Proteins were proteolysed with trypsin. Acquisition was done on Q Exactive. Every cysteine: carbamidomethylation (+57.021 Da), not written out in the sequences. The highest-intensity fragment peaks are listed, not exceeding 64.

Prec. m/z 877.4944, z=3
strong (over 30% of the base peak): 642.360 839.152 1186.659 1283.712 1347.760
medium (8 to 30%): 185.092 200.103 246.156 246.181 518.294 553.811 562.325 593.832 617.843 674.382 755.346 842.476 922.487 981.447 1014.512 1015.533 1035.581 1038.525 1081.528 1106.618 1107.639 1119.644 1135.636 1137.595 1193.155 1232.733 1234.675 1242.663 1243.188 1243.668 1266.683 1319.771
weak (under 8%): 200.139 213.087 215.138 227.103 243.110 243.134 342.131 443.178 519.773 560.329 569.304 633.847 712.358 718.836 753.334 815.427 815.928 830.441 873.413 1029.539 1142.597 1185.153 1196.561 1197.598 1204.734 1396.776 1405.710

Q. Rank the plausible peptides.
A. DPETIRPLIAQLPPLNRPAYEVK (0.99)

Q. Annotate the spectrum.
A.
* 185.092 = a2
* 200.103 = int. AQ
* 213.087 = b2
* 215.138 = int. TI
* 227.103 = int. PE
* 246.181 = y2
* 342.131 = b3
* 443.178 = b4
* 518.294 = b9^2
* 553.811 = b10^2
* 593.832 = y10^2
* 617.843 = b11^2
* 633.847 = y11-NH3^2
* 642.360 = y11^2
* 674.382 = b12^2
* 712.358 = b6
* 839.152 = y22^3
* 922.487 = b8
* 1035.581 = b9
* 1106.618 = b10
* 1186.659 = y10
* 1193.155 = b21^2
* 1234.675 = b11
* 1242.663 = b22^2
* 1266.683 = y11-NH3
* 1283.712 = y11
* 1319.771 = a12
* 1347.760 = b12
* 1396.776 = y12